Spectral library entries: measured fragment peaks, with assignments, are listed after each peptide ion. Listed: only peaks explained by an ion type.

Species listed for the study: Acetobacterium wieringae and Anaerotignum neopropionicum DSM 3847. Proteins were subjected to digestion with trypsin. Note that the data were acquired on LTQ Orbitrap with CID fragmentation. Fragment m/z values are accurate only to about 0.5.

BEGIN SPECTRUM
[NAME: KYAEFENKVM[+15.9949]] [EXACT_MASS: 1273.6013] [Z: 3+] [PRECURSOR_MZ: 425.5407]
# m/z	int	assignment
507.27	999	y4
492.39	420	b4 or y8(2+)
555.43	366	b9(2+)
639.44	355	b5
384.75	314	b6(2+)
392.20	201	y6(2+)
636.45	176	y5
370.78	129	b9(3+)
END SPECTRUM
Probability: 99%

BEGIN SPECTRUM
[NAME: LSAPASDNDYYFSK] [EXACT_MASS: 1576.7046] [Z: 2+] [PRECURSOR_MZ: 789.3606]
# m/z	int	assignment
653.88	999	y11(2+)
689.40	370	y12(2+)
1306.55	174	y11
1138.46	105	y9
1051.36	49	y8
707.38	45	y5
1209.51	39	y10
936.33	39	y7
381.30	26	y3
544.21	26	y4
780.38	26	parent-H2O(2+)
680.32	23	y12-H2O(2+)
822.30	12	y6
254.09	10	b3-H2O
END SPECTRUM
Probability: 99%

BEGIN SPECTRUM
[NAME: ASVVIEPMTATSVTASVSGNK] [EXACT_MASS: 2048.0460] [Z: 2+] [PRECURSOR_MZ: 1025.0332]
# m/z	int	assignment
1450.53	999	y15
1579.60	328	y16
763.31	142	y8
1050.47	89	y11
581.25	80	b6-H2O
949.42	77	y10
1432.66	75	y15-H2O
1692.78	73	y17
1286.55	65	b13
1458.66	55	b15
1121.34	54	y12
999.40	52	b10
1387.51	51	b14
662.22	45	y7
827.45	42	b8
599.13	42	b6
896.32	38	y18(2+)
862.49	38	y9
1440.70	34	b15-H2O
405.29	32	y4
928.53	29	b9
981.44	28	b10-H2O
1369.65	25	b14-H2O
1082.31	21	b11-H2O
1169.46	19	b12-H2O
END SPECTRUM
Probability: 99%